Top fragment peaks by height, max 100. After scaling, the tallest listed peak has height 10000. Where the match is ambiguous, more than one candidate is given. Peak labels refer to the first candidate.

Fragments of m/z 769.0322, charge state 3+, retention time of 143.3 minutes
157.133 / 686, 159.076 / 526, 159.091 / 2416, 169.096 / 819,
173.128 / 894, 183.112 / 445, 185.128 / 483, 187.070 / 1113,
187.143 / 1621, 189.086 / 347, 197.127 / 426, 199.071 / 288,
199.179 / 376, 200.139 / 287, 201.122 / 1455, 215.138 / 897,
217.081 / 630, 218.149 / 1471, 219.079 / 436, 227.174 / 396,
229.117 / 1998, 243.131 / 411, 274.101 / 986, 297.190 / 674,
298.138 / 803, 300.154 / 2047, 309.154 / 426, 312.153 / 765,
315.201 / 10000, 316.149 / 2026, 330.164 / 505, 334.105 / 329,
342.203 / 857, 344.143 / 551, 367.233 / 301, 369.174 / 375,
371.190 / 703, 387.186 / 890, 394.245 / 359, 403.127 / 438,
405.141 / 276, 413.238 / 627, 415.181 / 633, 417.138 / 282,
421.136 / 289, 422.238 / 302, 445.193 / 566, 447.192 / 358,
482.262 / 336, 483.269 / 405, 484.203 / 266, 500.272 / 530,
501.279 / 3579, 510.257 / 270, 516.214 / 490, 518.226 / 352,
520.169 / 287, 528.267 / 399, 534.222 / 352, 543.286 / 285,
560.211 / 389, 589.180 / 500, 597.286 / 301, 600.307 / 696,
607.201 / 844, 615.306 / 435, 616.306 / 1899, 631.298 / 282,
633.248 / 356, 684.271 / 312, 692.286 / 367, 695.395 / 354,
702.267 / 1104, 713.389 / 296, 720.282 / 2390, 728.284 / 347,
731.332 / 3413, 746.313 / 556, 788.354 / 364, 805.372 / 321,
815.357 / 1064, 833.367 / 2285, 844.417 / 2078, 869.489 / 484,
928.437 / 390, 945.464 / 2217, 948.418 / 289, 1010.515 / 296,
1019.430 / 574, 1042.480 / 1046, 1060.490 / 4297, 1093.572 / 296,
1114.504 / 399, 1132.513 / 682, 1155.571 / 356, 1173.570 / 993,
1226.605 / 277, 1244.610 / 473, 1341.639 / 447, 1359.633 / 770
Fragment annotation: y2 at 218.149 | y3 at 315.201 | y4 at 501.279 | y5 at 616.306 | y6 at 731.332 | y7 at 844.417 | y8 at 945.464 | y9 at 1060.490 | y10 at 1173.570 | y11 at 1244.610 | y12 at 1359.633 | b2 at 201.122 | b3 at 316.149 | b4 at 447.192 | b5 at 534.222 | b7 at 720.282 | b8 at 833.367 | b11 at 1132.513 | y2-H2O at 200.139 | y3-H2O at 297.190 | y4-H2O at 483.269 | y9-H2O at 1042.480 | y10-H2O at 1155.571 | y11-H2O at 1226.605 | b2-H2O at 183.112 | b3-H2O at 298.138 | b5-H2O at 516.214 | b7-H2O at 702.267 | b8-H2O at 815.357 | b9-H2O at 928.437 | b11-H2O at 1114.504 | a2 at 173.128 | a7 at 692.286 | a8 at 805.372 | int. AL-CO at 157.133 | int. GE-CO at 159.076 | int. PA at 169.096 | int. AL at 185.128 | int. GE at 187.070 | int. TL-CO at 187.143 | int. DT-CO at 189.086 | int. TL-H2O at 197.127 | int. DT-H2O at 199.071 | int. LL-CO at 199.179 | int. TL at 215.138 | int. DT at 217.081 | int. MS at 219.079 | int. LL at 227.174 | int. LD at 229.117 | int. EL at 243.131 | int. SGE at 274.101 | int. GEL at 300.154 | int. LDT-H2O at 312.153 | int. LDT at 330.164 | int. SDM at 334.105 | int. LLD at 342.203 | int. LDD at 344.143 | int. SGEL at 387.186 | int. MSGE at 405.141 | int. GELL at 413.238 | int. DALD at 415.181 | int. DDW at 417.138 | int. SDMS at 421.136 | int. DTLD at 445.193 | imm(W) at 159.091
Proposed peptides:
1. ISDMSGELLDALDTLDDWPAK	99%
Molecular formula: C100H157N23O37S | Calculated mass: 2304.0831 Da | Explained intensity: 84% | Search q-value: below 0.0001 | Organism: Ruegeria pomeroyi

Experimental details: The study's record names Alteromonas macleodii and Ruegeria pomeroyi DSS-3. Recorded for this sample: strain: DSS-3; material: cells; medium: glucose + acetate. Protein cleavage by trypsin. Instrument: Orbitrap Fusion.